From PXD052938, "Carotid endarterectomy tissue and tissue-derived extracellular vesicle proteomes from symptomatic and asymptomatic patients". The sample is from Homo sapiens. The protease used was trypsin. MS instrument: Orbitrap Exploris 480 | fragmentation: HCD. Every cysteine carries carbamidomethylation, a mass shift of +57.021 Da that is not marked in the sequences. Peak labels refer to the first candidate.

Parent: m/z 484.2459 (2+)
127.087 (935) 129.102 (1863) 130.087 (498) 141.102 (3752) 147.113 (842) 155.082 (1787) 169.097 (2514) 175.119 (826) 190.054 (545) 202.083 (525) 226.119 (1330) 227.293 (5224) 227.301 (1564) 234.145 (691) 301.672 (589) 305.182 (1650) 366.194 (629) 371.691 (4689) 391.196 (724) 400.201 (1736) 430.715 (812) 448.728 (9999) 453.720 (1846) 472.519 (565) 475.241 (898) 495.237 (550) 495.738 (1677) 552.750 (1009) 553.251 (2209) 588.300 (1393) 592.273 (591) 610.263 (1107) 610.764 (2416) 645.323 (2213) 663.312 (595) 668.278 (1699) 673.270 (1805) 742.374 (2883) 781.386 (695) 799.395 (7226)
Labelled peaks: 147.113 [y1], 234.145 [y2], 305.182 [y3], 588.300 [y6], 645.323 [y7], 742.374 [y8], 371.691 [y8++], 799.395 [y9], 400.201 [y9++], 448.728 [y10++], 169.097 [b2], 226.119 [b3], 663.312 [b8], 129.102 [y1-H2O], 130.087 [y1-NH3], 781.386 [y9-H2O], 391.196 [y9-H2O++], 141.102 [a2], 475.241 [precursor-H2O++], 127.087 [int PG-CO], 155.082 [int PG]
Candidates: {"APGPGPADASK": "almost certain, 99%"}
Formula: C41H66N12O15; Calculated monoisotopic mass: 966.4771 Da; Bond coverage: 8 of 10; Protein match: Filamin-A (FLNA, P21333); Location: 2549-2559; Organism: Homo sapiens; Stretches of unproven order: P6-D8